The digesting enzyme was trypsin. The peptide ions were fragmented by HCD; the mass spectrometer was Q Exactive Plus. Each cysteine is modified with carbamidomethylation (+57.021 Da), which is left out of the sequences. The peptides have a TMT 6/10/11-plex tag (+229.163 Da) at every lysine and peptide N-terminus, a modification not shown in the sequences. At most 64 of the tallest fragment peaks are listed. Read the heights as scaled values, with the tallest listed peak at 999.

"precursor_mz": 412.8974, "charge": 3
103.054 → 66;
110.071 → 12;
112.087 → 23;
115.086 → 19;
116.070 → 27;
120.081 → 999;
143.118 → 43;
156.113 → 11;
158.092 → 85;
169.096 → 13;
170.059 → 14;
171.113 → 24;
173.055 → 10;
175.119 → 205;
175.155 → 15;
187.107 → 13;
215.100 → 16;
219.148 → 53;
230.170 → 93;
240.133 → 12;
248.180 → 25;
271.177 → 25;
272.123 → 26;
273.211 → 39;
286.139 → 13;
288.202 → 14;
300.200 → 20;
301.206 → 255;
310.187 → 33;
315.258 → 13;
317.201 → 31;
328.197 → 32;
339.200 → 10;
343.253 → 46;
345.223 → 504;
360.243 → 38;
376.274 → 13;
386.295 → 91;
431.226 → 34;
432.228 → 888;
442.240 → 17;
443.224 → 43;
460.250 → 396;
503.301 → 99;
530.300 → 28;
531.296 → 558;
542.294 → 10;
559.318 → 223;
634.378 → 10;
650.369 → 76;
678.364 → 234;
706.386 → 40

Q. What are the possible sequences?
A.
* SDVFVDGLR | 99%

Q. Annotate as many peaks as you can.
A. 112.087 = imm R-NH3 | 120.081 = imm F | 143.118 = int. GL-CO | 158.092 = y1-NH3 | 171.113 = int. GL | 173.055 = int. DG | 175.119 = y1 | 187.107 = int. DV-CO | 215.100 = int. DV | 230.170 = cleaved tag | 271.177 = y2-NH3 | 272.123 = int. VDG | 286.139 = int. DGL | 288.202 = y2 | 317.201 = b1 | 328.197 = y3-NH3 | 345.223 = y3 | 432.228 = b2 | 442.240 = y4-H2O | 443.224 = y4-NH3 | 460.250 = y4 | 503.301 = a3 | 531.296 = b3 | 542.294 = y5-NH3 | 559.318 = y5 | 650.369 = a4 | 678.364 = b4 | 706.386 = y6